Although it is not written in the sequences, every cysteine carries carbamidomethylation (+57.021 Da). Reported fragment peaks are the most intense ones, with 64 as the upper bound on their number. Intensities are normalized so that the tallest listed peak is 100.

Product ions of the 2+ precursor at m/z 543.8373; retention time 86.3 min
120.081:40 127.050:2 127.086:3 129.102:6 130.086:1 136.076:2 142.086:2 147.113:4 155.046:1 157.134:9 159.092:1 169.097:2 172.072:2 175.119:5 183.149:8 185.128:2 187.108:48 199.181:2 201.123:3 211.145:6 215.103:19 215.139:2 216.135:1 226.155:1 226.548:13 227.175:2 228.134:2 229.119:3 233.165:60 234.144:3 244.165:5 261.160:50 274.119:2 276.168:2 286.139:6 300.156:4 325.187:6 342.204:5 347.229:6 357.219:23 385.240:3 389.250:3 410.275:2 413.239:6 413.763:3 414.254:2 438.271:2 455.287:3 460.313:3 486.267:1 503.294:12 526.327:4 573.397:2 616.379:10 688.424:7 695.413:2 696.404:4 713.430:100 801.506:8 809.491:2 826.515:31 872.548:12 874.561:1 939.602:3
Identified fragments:
mz,ion
175.119,y1 +R
276.168,y2 +T
389.250,y3 +I
503.294,y4 +N
616.379,y5 +L
713.430,y6 +P
357.219,y6++
826.515,y7 +L
413.763,y7++
939.602,y8 +L
261.160,b2 +FL
486.267,y4-NH3
696.404,y6-NH3
809.491,y7-NH3
233.165,a2
183.149,internal-LP-CO
199.181,internal-LL-CO
211.145,internal-LP
215.139,internal-IT
227.175,internal-LL
228.134,internal-LN
325.187,internal-PLN
438.271,internal-LPLN
120.081,imm(F)
Call: FLLPLNITR
Posterior probability: 0.99
Modified residues: none
From protein: Ornithine/acetylornithine aminotransferase (Ferpe_0315, H9UAB3)
Measured neutral mass: 1085.660 Da
Likely interfering peptide: DVALDIILSK, 2+, precursor 543.82. Ions: y1 147.113, b2 215.103, y2 234.144, b3 286.139, y3 347.229, y4 460.313, y5 573.397, y6 688.424, y7 801.506, y8 872.548

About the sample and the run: Source species: Fervidobacterium pennivorans DSM 9078. Sample details: strain: DSM 9078; genome: CP003260. The proteins underwent trypsin digestion. The data come from Orbitrap Exploris 480.